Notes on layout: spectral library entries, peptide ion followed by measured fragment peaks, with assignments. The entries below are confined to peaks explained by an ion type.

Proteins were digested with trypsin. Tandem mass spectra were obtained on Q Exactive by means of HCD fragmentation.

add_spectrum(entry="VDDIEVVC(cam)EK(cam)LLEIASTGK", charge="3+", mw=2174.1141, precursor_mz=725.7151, peaks={186.124: (13, "y2-H2O+"), 187.108: (33, "a2+"), 201.123: (54, "int. DI-CO"), 204.134: (24, "y2+"), 215.103: (50, "b2+"), 229.118: (31, "int. DI"), 243.134: (20, "int. IE"), 305.182: (21, "y3+"), 330.129: (100, "b3+"), 344.145: (15, "int. DDI"), 358.160: (23, "int. DIE"), 392.214: (27, "y4+"), 457.229: (12, "int. DIEV"), 463.251: (28, "y5+"), 473.188: (20, "int. DDIE"), 572.257: (15, "b5+"), 576.335: (19, "y6+"), 703.371: (29, "y12++"), 705.377: (23, "y7+"), 752.905: (28, "y13++"), 753.407: (29, "y13++ 13C"), 802.440: (22, "y14++"), 802.940: (24, "y14++ 13C"), 818.460: (24, "y8+"), 857.955: (11, "y15-H2O++"), 866.961: (32, "y15++"), 931.547: (19, "y9+"), 981.019: (11, "y17++"), 1038.530: (11, "y18++"), 1116.662: (14, "y10+"), 1245.705: (12, "y11+"), 1405.736: (23, "y12+"), 1504.808: (13, "y13+")})
ID confidence: probable

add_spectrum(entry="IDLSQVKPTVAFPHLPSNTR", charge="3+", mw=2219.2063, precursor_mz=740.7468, peaks={171.113: (5, "int. VA"), 175.119: (7, "y1+"), 201.123: (13, "a2+"), 207.124: (14, "int. PH-CO"), 216.098: (12, "int. SQ"), 229.118: (20, "b2+"), 235.119: (36, "int. PH"), 315.166: (6, "int. SQV"), 342.202: (7, "b3+"), 348.203: (7, "int. PHL"), 369.213: (8, "int. PTVA"), 412.723: (10, "y7++"), 461.249: (30, "y8++"), 516.281: (5, "int. PTVAF"), 574.295: (100, "y5+"), 656.361: (8, "b6+"), 664.706: (5, "y18+++"), 665.040: (8, "y18+++ 13C"), 687.378: (33, "y6+"), 718.886: (15, "y13++"), 767.426: (6, "b14++"), 767.925: (8, "b14++ 13C"), 782.935: (12, "y14++"), 783.435: (13, "y14++ 13C"), 824.436: (21, "y7+"), 921.490: (49, "y8+"), 1068.557: (9, "y9+"), 1139.595: (7, "y10+"), 1152.661: (8, "b11+"), 1299.733: (11, "b12+"), 1436.766: (11, "y13+")})
ID confidence: confident

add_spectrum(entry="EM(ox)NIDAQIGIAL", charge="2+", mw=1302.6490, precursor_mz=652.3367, peaks={101.071: (21, "imm Q"), 102.055: (12, "a1+"), 132.102: (52, "y1+"), 143.118: (33, "int. IG-CO"), 171.113: (35, "int. IG"), 185.129: (18, "y2-H2O+"), 203.139: (100, "y2+"), 242.150: (18, "int. QI"), 259.075: (12, "b2-H2O+"), 277.086: (11, "b2+"), 373.118: (23, "b3-H2O+"), 486.201: (23, "b4-H2O+"), 504.214: (14, "b4+"), 601.230: (15, "b5-H2O+"), 619.239: (14, "b5+"), 672.265: (12, "b6-H2O+"), 690.277: (12, "b6+"), 801.307: (11, "b7-NH3+"), 818.335: (57, "b7+"), 988.442: (28, "b9+")})
ID confidence: confident

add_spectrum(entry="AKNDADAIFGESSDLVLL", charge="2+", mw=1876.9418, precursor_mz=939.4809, peaks={200.140: (32, "b2+"), 245.186: (100, "y2+"), 290.098: (34, "int. SSD"), 298.139: (43, "int. SDL-H2O"), 316.151: (21, "int. SDL"), 334.140: (23, "int. FGE"), 429.211: (23, "b4+"), 502.252: (20, "b10++"), 615.272: (52, "b6+"), 686.309: (35, "b7+"), 711.311: (29, "b14++"), 711.812: (33, "b14++ 13C"), 799.394: (91, "b8+"), 946.463: (52, "b9+"), 1132.531: (22, "b11+"), 1421.615: (75, "b14+"), 1534.711: (34, "b15+"), 1633.770: (19, "b16+"), 1634.769: (36, "b16+ 13C")})
ID confidence: confident